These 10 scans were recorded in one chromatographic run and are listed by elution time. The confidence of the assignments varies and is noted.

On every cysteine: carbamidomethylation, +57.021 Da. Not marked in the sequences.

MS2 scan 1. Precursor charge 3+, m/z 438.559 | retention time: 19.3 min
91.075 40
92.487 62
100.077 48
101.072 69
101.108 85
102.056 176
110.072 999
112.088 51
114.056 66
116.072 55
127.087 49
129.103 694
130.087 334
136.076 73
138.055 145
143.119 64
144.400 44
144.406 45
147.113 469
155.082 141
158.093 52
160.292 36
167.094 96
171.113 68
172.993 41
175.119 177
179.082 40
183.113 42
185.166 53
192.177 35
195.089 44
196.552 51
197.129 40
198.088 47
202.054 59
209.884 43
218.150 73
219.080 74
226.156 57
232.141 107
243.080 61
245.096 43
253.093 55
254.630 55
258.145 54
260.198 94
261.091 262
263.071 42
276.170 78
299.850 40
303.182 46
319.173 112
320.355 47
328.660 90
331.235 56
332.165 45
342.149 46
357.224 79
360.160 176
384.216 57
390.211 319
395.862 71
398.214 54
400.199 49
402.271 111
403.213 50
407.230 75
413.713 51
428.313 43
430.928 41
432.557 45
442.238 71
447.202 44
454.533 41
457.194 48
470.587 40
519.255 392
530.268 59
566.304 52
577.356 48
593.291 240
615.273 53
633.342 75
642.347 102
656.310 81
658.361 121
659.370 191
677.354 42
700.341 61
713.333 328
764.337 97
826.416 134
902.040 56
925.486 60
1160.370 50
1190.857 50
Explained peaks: 175.119: y1 +R | 232.141: y2 +G | 319.173: y3 +S | 390.211: y4 +A | 519.255: y5 +E | 656.310: y6 +H | 328.660: y6 2+ | 713.333: y7 +G | 826.416: y8 +L | 413.713: y8 2+ | 925.486: y9 +V | 593.291: y11 2+ +PM[+31.9898] | 395.862: y11 3+ | 226.156: b2 +KP | 658.361: b6 | 398.214: b7 2+ +H | 158.093: y1-NH3 | 101.108: a1 | 432.557: precursor-H2O 3+ | 360.160: internal-PM[+31.9898]V | 530.268: internal-PM[+31.9898]VLG | 102.056: immonium E | 110.072: immonium H | 112.088: immonium R-NH3
Proposed sequence: KPM[+31.9898]VLGHEASGR
ID confidence: 0.90

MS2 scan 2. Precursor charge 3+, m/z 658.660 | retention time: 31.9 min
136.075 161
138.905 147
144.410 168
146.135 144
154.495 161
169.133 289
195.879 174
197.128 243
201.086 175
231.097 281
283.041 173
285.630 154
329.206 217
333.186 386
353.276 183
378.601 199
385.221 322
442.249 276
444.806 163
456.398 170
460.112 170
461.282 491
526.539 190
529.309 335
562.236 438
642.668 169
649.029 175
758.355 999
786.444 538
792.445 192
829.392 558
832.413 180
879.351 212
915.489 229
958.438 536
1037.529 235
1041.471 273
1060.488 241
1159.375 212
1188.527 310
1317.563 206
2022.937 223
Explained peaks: 461.282: y4 | 329.206: y6 2+ +PV | 786.444: y7 +E | 915.489: y8 +E | 562.236: b6 | 758.355: b8 +PV | 829.392: b9 +A | 958.438: b10 +E | 1188.527: b12 +TE | 1317.563: b13 +E | 1041.471: b11-H2O | 169.133: internal-PV-CO | 197.128: internal-PV | 201.086: internal-AE | 231.097: internal-ET
Proposed sequence: VNGN[-17.0265]HGPVAETEEPVTGRK
ID confidence: 0.20
Also possible: VN[-17.0265]GNHGPVAETEEPVTGRK - 0.20; another sequence or form - 0.60

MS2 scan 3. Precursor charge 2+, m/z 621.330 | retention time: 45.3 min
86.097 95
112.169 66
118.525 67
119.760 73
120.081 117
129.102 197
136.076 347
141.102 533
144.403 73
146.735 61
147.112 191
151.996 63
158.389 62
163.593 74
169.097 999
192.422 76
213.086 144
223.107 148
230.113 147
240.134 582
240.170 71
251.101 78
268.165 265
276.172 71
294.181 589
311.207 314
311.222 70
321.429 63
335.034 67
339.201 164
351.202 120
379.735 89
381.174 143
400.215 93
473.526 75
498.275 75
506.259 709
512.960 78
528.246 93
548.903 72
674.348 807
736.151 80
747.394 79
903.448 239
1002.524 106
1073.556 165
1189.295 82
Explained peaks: 147.112: y1 +K | 294.181: y2 +F | 506.259: y4 +PD | 674.348: y6 +PA | 903.448: y8 +TQ | 1002.524: y9 +V | 1073.556: y10 +A | 169.097: b2 +AP | 240.134: b3 +A | 339.201: b4 +V | 129.102: y1-H2O | 276.172: y2-H2O | 141.102: a2 | 311.207: a4 | 213.086: internal-PD | 230.113: internal-TQ | 268.165: internal-PAV | 381.174: internal-PAPD | 400.215: internal-AVTQ | 528.246: internal-PAPDF | 120.081: immonium F
Proposed sequence: APAVTQPAPDFK
ID confidence: 0.99

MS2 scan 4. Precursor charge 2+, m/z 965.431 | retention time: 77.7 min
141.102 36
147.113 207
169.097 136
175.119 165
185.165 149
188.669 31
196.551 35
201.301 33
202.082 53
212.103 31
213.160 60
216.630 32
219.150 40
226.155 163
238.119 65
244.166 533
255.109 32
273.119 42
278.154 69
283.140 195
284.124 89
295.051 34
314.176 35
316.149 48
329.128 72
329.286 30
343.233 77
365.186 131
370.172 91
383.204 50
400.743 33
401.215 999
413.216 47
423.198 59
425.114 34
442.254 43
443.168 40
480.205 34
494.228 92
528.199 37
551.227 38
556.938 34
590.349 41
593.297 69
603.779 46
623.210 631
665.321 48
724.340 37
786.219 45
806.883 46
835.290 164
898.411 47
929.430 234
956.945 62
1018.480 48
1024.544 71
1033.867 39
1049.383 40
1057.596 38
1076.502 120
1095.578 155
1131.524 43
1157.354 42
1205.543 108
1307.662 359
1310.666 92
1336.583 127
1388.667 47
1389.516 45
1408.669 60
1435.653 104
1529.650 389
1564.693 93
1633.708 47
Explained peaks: none
Proposed sequence: unassigned

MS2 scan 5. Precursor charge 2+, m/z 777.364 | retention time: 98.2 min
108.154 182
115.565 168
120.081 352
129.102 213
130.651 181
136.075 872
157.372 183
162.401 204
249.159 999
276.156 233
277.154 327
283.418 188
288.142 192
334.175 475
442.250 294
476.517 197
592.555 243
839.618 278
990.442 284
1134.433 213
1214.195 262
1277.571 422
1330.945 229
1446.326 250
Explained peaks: 276.156: y2 +EK | 990.442: y8 | 1277.571: y11 +GMV | 277.154: b2 +YI | 334.175: b3 +G | 129.102: y1-H2O | 249.159: a2 | 120.081: immonium F | 136.075: immonium Y
Proposed sequence: YIGMVETFSSYEK
ID confidence: 0.80
Also possible: another sequence or form - 0.20

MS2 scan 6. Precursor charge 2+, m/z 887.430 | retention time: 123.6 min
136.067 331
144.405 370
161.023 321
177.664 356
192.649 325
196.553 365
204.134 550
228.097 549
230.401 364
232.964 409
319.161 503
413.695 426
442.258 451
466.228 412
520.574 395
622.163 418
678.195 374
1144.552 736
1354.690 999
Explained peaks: 204.134: y2 +GK | 319.161: y3 +D | 466.228: y4 +F | 1144.552: y10 | 1354.690: y12 +PL | 228.097: b3-H2O
Proposed sequence: ASSSSPLSLTYDVFDGK
ID confidence: 0.90

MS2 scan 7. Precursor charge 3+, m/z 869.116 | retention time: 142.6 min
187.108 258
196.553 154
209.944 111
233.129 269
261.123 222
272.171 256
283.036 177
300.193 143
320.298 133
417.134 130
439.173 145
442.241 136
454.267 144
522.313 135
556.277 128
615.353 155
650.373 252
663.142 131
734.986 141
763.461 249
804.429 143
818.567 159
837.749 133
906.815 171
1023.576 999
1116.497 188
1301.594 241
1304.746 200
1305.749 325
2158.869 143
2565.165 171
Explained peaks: 272.171: y2 +PR | 522.313: y4 +IH | 650.373: y5 +Q | 763.461: y6 +I | 1023.576: y8 +PY | 1304.746: y11 +PAL | 187.108: b2 +SV | 300.193: b3 +I | 1301.594: b10 | 233.129: internal-PY-CO | 261.123: internal-PY | 439.173: internal-HWD | 615.353: internal-PYIQI
Proposed sequence: SVIYDWVHWDPALPYIQIHPR
ID confidence: 0.90

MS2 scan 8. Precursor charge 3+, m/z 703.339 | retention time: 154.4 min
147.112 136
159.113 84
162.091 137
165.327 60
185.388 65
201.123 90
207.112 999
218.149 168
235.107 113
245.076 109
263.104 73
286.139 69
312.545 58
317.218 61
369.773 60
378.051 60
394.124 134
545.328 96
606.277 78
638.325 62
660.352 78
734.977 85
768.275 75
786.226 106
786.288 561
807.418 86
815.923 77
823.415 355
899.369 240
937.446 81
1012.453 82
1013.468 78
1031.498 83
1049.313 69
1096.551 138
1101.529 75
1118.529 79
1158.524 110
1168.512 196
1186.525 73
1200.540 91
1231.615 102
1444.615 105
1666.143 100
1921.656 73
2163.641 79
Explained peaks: 147.112: y1 +K | 218.149: y2 +A | 317.218: y3 +V | 159.113: y3 2+ | 545.328: y5 +DL | 660.352: y6 +D | 823.415: y7 +Y | 1096.551: y10 +SSV | 937.446: y17 2+ | 235.107: b2 +SF | 786.288: b7 | 899.369: b8 +I | 1012.453: b9 +I | 1186.525: b11 +SS | 201.123: y2-NH3 | 768.275: b7-H2O | 1168.512: b11-H2O | 207.112: a2 | 1158.524: a11 | 286.139: internal-LGD | 394.124: internal-YDD
Proposed sequence: SFDELGDIISSVYDDLVAK with a sodium ion in place of a proton (+21.982 Da); the site is not settled
ID confidence: 0.90

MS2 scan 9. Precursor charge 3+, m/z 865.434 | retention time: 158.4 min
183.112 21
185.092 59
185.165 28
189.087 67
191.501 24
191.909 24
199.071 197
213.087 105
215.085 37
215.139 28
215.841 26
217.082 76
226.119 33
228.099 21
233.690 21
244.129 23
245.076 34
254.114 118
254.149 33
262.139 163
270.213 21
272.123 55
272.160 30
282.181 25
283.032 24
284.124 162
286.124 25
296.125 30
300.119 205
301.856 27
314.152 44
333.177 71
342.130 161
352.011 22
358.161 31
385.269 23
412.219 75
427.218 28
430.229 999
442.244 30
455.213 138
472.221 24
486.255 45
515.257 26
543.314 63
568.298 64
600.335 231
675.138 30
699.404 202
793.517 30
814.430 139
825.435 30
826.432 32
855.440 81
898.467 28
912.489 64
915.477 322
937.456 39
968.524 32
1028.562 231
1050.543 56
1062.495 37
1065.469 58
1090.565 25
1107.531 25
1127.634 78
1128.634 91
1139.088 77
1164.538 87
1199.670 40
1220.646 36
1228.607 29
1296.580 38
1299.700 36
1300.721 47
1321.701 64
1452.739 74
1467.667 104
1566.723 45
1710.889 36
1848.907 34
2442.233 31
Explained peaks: none
Proposed sequence: unknown

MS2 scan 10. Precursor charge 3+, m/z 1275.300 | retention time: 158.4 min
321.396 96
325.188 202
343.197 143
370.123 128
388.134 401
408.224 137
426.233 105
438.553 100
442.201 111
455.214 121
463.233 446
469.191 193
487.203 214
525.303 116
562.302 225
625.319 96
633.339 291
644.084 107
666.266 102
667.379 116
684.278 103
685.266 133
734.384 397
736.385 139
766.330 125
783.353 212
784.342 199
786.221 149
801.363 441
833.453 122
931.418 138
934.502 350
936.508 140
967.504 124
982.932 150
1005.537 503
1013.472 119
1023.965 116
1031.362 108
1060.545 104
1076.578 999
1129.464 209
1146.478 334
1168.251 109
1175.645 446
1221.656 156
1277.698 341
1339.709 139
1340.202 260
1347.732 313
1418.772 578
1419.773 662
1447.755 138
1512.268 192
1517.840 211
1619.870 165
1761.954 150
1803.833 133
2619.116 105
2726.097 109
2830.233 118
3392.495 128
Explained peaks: 463.233: y4 | 562.302: y5 +V | 633.339: y6 +A | 734.384: y7 +T | 833.453: y8 +V | 934.502: y9 +T | 1005.537: y10 +A | 1076.578: y11 +A | 1175.645: y12 +V | 1347.732: y14 +AT | 1418.772: y15 +A | 1517.840: y16 +V | 1339.709: y28 2+ | 1447.755: y30 2+ +SE | 1512.268: y31 2+ +E | 388.134: b3 +EEE | 487.203: b4 +V | 801.363: b7 +TNV | 1146.478: b10 +ESE | 408.224: y8-H2O 2+ | 370.123: b3-H2O | 469.191: b4-H2O | 684.278: b6-H2O | 685.266: b6-NH3 | 783.353: b7-H2O | 784.342: b7-NH3 | 1129.464: b10-NH3 | 343.197: internal-VAAT | 1340.202: y28 2+ 13C | 1419.773: y15 13C
Proposed sequence: EEEVTNVESEPEVEVAATVAATVAATVAATVTAVNMAK with a sodium ion in place of a proton (+21.982 Da); the site is not settled
ID confidence: 0.40
Also possible: another sequence or form - 0.60

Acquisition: The sample originates from Sparus aurata. Label-free shotgun proteomics of gilthead seabream liver to characterise the hepatic stress response. Three separate trials (overcrowding, repeated net handling with air exposure, and hypoxia) each compared a control group with a challenged group in triplicate tanks, with two fish sampled per tank. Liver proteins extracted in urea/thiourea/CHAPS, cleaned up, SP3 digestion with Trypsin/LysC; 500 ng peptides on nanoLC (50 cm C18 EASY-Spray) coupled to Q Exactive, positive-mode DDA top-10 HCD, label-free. The sample: material: liver; trial: hypoxia; time: 48 h. Cleaved with trypsin. Instrument of acquisition: Q Exactive.